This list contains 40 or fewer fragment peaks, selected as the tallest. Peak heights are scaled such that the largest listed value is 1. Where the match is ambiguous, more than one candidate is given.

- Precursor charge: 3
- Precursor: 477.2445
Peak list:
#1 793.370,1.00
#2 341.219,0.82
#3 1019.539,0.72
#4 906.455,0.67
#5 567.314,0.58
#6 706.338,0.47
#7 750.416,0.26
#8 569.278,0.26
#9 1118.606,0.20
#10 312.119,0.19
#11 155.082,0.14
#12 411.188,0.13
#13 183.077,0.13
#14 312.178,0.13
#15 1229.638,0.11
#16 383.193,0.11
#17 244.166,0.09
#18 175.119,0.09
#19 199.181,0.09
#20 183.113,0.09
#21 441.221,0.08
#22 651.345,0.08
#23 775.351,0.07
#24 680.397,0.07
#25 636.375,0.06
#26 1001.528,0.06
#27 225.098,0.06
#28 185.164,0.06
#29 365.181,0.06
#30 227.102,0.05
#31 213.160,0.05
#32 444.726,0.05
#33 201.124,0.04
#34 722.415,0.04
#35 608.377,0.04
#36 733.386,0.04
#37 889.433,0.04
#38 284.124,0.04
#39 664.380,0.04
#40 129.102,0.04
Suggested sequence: (-17.03)-QAEVLLSHQEHR
Confidence: 0.99
Elemental formula: C61H96N20O20
Calculated monoisotopic mass: 1428.7110 Da
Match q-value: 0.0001
Annotation: y6 (793.37); y8 (1019.54); y7 (906.46); y5 (706.34); y4 (569.28); y9 (1118.61); b3 (312.12); a2 (155.08); b4 (411.19); b2 (183.08); y2 (312.18); y10-H2O (1229.64); a4 (383.19); y1 (175.12); int. LS-H2O (183.11); y3 (441.22); y8-H2O (1001.53); int. SH (225.10); int. VL-CO (185.16); int. VL (213.16); y7-H2O++ (444.73); int. LS (201.12); y7-NH3 (889.43); a3 (284.12)

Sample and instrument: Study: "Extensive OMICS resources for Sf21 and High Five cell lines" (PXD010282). Organisms in this study: Spodoptera frugiperda and Trichoplusia ni. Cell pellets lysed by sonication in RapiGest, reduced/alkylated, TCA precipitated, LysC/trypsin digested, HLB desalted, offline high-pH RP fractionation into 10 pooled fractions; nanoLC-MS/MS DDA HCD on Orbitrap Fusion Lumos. Sample conditions: strain: High Five; material: cells; extract: tryptic peptides, high pH reversed-phase prefractionated; method: MaxQuant Andromeda peak list, HCD FTMS. Digestion enzyme: trypsin. The software merged each recognised isotope cluster into one peak at charge 1.